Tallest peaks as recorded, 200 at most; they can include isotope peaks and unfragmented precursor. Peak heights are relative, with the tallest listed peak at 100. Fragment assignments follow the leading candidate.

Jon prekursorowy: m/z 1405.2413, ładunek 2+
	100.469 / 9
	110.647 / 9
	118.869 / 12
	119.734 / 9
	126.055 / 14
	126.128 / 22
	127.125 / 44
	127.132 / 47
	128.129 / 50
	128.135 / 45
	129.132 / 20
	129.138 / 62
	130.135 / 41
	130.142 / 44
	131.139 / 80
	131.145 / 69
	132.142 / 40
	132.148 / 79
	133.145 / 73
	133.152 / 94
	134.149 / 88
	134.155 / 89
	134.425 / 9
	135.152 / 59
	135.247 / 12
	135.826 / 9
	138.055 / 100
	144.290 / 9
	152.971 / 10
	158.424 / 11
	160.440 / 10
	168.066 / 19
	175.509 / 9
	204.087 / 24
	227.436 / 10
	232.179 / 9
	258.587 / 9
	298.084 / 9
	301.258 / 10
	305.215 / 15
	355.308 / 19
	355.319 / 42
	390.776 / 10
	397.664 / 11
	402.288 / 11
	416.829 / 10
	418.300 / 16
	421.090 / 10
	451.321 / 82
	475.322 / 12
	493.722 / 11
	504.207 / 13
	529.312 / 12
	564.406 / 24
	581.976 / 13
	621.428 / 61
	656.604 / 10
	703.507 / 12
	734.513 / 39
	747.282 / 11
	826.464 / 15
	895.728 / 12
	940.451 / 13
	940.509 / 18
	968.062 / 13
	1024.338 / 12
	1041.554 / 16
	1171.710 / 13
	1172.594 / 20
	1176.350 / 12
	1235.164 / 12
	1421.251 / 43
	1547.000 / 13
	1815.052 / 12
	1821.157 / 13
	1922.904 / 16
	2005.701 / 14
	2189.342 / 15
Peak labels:
reporter 133.152
reporter 134.155
reporter 134.149
y1 451.321
reporter 131.139
reporter 132.148
reporter 133.145
reporter 131.145
reporter 129.138
y3 621.428
reporter 135.152
reporter 128.129
reporter 127.132
reporter 128.135
reporter 130.142
reporter 127.125
reporter 130.135
reporter 132.142
y4 734.513
y2 564.406
reporter 126.128
reporter 129.132
b8 1172.594
b6 940.509
b7 1041.554
b1 418.300
intact tag 305.215
b5 826.464
Proposed peptide: [TMTpro]-LTGSYNTMVGNNEGSM[Oxidation]VLGLK[TMTpro] - likely; alternatively [TMTpro]-LTGSYNTM[Oxidation]VGNNEGSMVLGLK[TMTpro] - unlikely
The fragments leave the site open.
From protein: Sorting and assembly machinery component 50 homolog (Samm50, Q8BGH2); Residues: 128-148; Taxon: Mus musculus; Neutral mass: 2808.468 Da

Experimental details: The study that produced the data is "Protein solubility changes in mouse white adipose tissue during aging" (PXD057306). The sample material stems from Mus musculus. The study examines how protein solubility (the insoluble proteome) changes in mouse white adipose tissue with aging. Soluble and insoluble tissue fractions were labeled with 18-plex TMT, pooled into one mix, and analyzed as a series of basic pH reverse phase fractions. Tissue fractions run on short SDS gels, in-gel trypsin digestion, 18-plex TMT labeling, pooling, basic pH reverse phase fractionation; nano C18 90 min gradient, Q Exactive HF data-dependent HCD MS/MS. Recorded for this sample: run type: fraction series; material: white adipose tissue; fraction: basic pH reverse phase fraction 40. Proteolysis was carried out with trypsin. The mass spectrometer used was Q Exactive HF, with HCD as the fragmentation method.